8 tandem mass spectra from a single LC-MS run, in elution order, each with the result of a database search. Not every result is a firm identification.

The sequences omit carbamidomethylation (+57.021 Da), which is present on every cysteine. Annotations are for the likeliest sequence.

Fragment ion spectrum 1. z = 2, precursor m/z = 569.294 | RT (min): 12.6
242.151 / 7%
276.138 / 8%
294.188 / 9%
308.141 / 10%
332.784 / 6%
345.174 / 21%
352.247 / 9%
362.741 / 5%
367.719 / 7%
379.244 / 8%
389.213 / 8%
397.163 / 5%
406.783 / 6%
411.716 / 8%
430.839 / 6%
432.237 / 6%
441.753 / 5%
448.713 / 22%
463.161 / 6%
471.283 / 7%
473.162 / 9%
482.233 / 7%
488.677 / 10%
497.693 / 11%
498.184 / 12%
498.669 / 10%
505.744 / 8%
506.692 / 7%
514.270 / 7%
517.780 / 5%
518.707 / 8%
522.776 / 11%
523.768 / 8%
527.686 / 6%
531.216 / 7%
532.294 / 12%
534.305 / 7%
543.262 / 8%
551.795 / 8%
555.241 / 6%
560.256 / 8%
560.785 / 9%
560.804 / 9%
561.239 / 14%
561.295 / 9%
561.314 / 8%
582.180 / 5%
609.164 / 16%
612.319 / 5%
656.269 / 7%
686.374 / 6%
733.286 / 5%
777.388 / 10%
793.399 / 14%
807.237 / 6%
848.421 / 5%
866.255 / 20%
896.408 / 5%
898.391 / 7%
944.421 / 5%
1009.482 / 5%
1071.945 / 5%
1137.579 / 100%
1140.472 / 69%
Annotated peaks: 345.174 y4; 482.233 y5 +H; 896.408 y8 +HNY; 1009.482 y9 +I; 379.244 b3 +KIH; 793.399 b6 +NYH; 522.776 b9-H2O++; 560.785 precursor-NH3++; 1137.579 precursor
Assignment: KIHNYHPATG
P(correct): 70%
Other candidates: none
Neutral mass: 1136.573 Da

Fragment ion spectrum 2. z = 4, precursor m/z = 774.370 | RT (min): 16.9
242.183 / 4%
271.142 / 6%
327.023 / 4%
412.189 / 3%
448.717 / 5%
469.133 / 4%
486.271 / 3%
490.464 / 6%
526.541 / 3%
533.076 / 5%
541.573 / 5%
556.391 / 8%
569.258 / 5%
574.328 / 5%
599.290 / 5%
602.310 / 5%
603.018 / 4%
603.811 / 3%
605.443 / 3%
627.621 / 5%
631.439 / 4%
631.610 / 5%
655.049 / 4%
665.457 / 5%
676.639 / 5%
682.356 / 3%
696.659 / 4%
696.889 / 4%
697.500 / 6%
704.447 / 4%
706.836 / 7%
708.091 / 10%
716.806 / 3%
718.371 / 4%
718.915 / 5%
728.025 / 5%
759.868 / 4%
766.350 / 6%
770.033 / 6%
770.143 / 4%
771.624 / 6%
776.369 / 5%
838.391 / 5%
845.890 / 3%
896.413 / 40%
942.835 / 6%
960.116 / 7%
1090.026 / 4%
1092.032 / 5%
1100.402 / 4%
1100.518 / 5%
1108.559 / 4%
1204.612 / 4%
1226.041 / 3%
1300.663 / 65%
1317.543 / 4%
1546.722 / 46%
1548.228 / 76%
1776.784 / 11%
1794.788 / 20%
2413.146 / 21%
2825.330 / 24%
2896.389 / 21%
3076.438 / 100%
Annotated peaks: 896.413 y8; 448.717 y8++; 602.310 y11++ +PPI; 1300.663 y12 +P; 1090.026 y20++; 2413.146 y22 +PH; 706.836 y26++++; 271.142 b3 +QAA; 1794.788 b17; 716.806 b14-NH3++; 1776.784 b17-H2O
Assignment: QAAPQADPHAGHHMHHAPPPIPTDHAAER
P(correct): 60%
Other candidates: none
Neutral mass: 3093.451 Da

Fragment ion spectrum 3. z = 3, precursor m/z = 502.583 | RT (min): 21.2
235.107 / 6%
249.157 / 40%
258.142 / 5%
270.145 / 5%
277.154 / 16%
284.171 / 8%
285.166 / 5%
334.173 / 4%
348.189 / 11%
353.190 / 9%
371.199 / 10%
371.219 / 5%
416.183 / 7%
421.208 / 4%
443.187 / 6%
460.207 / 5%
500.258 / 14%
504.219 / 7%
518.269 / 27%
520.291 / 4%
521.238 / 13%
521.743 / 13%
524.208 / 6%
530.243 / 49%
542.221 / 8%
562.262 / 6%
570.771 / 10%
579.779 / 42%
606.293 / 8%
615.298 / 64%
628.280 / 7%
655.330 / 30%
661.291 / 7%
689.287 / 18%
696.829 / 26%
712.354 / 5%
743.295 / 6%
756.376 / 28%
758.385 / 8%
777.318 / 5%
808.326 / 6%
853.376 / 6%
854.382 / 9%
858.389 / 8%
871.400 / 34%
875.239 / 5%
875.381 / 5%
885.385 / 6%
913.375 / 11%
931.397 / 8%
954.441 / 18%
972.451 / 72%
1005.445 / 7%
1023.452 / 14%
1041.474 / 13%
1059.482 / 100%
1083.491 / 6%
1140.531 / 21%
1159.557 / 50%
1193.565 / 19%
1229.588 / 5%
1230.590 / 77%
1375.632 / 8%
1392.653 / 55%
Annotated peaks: 284.171 y2 +HK; 371.199 y3 +S; 518.269 y4 +F; 655.330 y5 +H; 756.376 y6 +T; 871.400 y7 +D; 972.451 y8 +T; 1059.482 y9 +S; 530.243 y9++; 579.779 y10++ +V; 1229.588 y11 +A; 615.298 y11++; 1392.653 y12 +Y; 696.829 y12++; 277.154 b2 +IY; 348.189 b3 +A; 353.190 y3-H2O; 500.258 y4-H2O; 854.382 y7-NH3; 954.441 y8-H2O; 1041.474 y9-H2O; 521.238 y9-H2O++; 1140.531 y10-H2O; 570.771 y10-H2O++; 606.293 y11-H2O++; 1375.632 y12-NH3; 249.157 a2; 235.107 int YA; 258.142 int AVS; 334.173 int YAV; 421.208 int YAVS; 521.743 y9-H2O++ isotope
Assignment: IYAVSTDTHFSHK
P(correct): 99%
Other candidates: none
Intensity explained: 69%
Bond coverage: 11 of 12
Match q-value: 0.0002
Source protein: Alkyl hydroperoxide reductase C (CCNA_03012, A0A0H3CDP2)
Neutral mass: 1504.727 Da
Specificity: one end was not made by the enzyme

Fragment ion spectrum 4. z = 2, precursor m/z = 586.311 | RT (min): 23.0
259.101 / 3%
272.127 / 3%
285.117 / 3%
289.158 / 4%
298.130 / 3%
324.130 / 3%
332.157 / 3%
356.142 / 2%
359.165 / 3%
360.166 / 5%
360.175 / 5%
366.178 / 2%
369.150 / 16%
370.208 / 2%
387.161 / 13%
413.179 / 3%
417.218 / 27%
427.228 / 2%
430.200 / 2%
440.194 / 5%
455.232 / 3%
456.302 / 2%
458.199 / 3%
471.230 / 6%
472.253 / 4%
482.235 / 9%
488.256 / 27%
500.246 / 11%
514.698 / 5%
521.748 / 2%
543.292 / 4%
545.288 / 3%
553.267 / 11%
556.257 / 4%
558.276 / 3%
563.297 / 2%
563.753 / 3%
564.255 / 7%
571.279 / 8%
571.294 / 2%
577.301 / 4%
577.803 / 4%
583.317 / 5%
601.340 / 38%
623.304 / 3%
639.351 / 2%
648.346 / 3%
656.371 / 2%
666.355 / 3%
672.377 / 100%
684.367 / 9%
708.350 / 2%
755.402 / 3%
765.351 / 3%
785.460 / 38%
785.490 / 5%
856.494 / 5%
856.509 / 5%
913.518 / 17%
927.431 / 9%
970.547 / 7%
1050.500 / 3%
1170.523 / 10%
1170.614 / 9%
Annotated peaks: 289.158 y2 +NR; 417.218 y4 +GA; 488.256 y5 +A; 601.340 y6 +L; 672.377 y7 +A; 785.460 y8 +I; 856.494 y9 +A; 913.518 y10 +G; 970.547 y11 +G; 259.101 b4; 387.161 b6 +GA; 500.246 b7 +I; 571.279 b8 +A; 684.367 b9 +L; 755.402 b10 +A; 471.230 y5-NH3; 369.150 b6-H2O; 482.235 b7-H2O; 553.267 b8-H2O; 666.355 b9-H2O; 359.165 a6; 472.253 a7; 656.371 a9; 577.301 precursor-H2O++; 577.803 precursor-NH3++
Assignment: GGSGGAIALAGANR
P(correct): 99%
Other candidates: none
Intensity explained: 71%
Bond coverage: 9 of 13
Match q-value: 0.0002
Source protein: Acetyl-coenzyme A carboxylase carboxyl transferase subunit alpha (accA, B8H2N7)
Neutral mass: 1170.607 Da
Specificity: one end was not made by the enzyme

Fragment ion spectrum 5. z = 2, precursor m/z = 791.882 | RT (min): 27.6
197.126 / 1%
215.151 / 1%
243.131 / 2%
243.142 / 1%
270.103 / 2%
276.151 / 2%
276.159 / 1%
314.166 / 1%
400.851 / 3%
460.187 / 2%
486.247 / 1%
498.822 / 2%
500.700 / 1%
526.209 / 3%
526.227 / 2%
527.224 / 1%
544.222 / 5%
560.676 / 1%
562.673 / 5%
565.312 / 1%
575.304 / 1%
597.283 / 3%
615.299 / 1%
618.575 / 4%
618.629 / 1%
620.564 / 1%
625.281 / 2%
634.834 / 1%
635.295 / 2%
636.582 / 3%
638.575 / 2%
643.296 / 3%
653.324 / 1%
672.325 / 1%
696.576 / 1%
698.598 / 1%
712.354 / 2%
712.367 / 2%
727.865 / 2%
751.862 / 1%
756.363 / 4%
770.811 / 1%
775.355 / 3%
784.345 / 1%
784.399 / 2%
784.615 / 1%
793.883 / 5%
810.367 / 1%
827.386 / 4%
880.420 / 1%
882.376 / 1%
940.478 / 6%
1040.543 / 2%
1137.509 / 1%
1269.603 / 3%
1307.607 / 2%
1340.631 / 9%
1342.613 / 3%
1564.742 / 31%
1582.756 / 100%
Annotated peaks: 276.159 y2 +KE; 575.304 y5 +EGL; 712.367 y6 +H; 827.386 y7 +D; 940.478 y8 +I; 1269.603 y11 +DDV; 635.295 y11++; 1340.631 y12 +A; 243.131 b2 +EI; 314.166 b3 +A; 544.222 b5 +DD; 643.296 b6 +V; 756.363 b7 +I; 1137.509 b10 +DHE; 1307.607 b12 +GL; 810.367 y7-NH3; 526.209 b5-H2O; 625.281 b6-H2O; 615.299 a6; 1582.756 precursor
Assignment: EIADDVIDHEGLKE
P(correct): 99%
Other candidates: none
Intensity explained: 60%
Bond coverage: 9 of 13
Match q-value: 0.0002
Source protein: DNA-directed RNA polymerase subunit omega (rpoZ, B8H618)
Neutral mass: 1581.749 Da
Specificity: one end was not made by the enzyme

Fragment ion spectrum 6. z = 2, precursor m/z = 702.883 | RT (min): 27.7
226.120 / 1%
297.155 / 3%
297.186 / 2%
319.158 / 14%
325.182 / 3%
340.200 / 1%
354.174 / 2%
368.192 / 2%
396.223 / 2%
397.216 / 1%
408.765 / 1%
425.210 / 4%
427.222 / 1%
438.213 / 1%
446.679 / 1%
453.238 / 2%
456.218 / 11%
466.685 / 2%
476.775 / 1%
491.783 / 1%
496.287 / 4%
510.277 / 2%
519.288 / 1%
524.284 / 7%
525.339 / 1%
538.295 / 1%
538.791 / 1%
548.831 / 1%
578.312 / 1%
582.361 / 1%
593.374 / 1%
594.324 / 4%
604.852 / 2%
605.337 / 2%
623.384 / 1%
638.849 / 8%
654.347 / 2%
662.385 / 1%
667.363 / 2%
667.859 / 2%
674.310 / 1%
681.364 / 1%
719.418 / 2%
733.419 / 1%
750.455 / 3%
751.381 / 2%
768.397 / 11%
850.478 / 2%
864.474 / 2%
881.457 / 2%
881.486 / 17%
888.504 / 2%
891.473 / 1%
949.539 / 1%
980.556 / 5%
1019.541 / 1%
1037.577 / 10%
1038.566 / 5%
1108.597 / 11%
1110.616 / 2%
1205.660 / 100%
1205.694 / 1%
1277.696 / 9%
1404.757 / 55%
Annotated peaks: 319.158 y3 +GDK; 456.218 y4 +H; 654.347 y6 +VV; 768.397 y7 +N; 881.486 y8 +L; 980.556 y9 +V; 1037.577 y10 +G; 519.288 y10++; 1108.597 y11 +A; 1205.660 y12 +P; 638.849 y13++ +A; 667.363 y14++ +G; 297.155 b4; 368.192 b5 +A; 425.210 b6 +G; 524.284 b7 +V; 850.478 b10 +LNV; 949.539 b11 +V; 438.213 y4-H2O; 751.381 y7-NH3; 864.474 y8-NH3; 510.277 y10-H2O++; 594.324 y12-H2O++; 397.216 a6; 496.287 a7; 1404.757 precursor; 667.859 y14++ isotope
Assignment: AGAPAGVLNVVHGDK
P(correct): 99%
Other candidates: none
Intensity explained: 80%
Bond coverage: 12 of 14
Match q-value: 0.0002
Source protein: methylmalonate-semialdehyde dehydrogenase (CoA acylating) (CCNA_02357, A0A0H3CA89)
Neutral mass: 1403.751 Da
Specificity: one end was not made by the enzyme

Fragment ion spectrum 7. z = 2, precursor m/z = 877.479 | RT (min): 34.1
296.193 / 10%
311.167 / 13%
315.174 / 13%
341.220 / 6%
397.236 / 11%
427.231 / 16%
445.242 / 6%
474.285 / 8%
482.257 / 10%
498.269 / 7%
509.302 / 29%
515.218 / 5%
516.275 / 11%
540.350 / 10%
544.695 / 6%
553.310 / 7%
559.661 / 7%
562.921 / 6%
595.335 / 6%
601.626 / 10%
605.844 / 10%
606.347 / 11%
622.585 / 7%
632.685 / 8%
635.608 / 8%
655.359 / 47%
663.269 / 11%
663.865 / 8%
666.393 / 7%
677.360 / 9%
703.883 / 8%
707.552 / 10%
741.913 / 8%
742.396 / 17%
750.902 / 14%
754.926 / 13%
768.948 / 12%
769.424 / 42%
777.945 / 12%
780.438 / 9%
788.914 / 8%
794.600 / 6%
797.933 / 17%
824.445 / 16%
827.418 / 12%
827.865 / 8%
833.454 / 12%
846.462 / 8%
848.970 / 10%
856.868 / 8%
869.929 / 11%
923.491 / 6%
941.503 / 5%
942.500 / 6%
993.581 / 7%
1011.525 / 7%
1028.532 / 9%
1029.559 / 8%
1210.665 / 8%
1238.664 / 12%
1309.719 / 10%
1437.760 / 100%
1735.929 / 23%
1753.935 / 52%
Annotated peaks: 445.242 y5; 516.275 y6 +A; 553.310 b5; 666.393 b6 +L; 941.503 b9 +TSS; 1028.532 b10 +S; 1238.664 b12 +PI; 1309.719 b13 +A; 655.359 b13++; 1437.760 b14 +Q; 923.491 b9-H2O; 1011.525 b10-NH3; 788.914 b16-NH3++; 824.445 b17-NH3++; 1753.935 precursor
Assignment: IARPDLTSSSPIAQVGAA
P(correct): 90%
Other candidates: none
Intensity explained: 36%
Bond coverage: 7 of 17
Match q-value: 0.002
Source protein: TonB-dependent receptor (CCNA_02910, A0A0H3CBS1)
Neutral mass: 1752.943 Da
Specificity: one end was not made by the enzyme

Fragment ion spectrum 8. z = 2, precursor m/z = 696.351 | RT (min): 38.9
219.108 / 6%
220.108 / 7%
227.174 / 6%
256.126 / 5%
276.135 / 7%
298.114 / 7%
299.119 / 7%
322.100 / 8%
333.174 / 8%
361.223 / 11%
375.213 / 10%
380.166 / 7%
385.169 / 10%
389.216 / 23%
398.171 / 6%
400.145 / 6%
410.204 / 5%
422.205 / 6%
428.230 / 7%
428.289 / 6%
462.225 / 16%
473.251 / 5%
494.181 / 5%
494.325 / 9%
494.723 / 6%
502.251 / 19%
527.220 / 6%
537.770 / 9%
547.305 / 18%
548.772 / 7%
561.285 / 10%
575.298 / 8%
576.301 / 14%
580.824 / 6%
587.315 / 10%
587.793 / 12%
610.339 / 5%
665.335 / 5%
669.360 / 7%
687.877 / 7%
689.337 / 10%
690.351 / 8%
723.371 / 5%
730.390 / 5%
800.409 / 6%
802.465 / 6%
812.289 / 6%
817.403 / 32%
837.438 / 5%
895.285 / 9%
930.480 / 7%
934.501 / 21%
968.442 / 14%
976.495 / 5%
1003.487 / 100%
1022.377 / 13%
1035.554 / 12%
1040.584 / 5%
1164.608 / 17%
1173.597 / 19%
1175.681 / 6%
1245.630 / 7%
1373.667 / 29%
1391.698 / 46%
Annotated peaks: 333.174 y3 +ADK; 462.225 y4 +E; 561.285 y5 +V; 689.337 y6 +Q; 817.403 y7 +Q; 1003.487 y8 +W; 502.251 y8++; 1173.597 y10 +GI; 276.135 b3 +FAG; 389.216 b4 +I; 575.298 b5 +W; 930.480 b8 +QQV; 361.223 a4; 547.305 a5; 1391.698 precursor; 428.230 int IWQ
Assignment: FAGIWQQVEADK
P(correct): 99%
Other candidates: none
Intensity explained: 46%
Bond coverage: 8 of 11
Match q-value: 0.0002
Source protein: Trigger factor (tig, B8GX17)
Neutral mass: 1390.687 Da
Specificity: one end was not made by the enzyme

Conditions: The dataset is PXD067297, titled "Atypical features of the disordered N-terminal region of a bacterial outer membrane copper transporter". The sample was sourced from Caulobacter vibrioides NA1000. Sample details: strain: NA1000; medium: PYE. The peptides come from proteins digested with trypsin. Instrument: timsTOF Pro.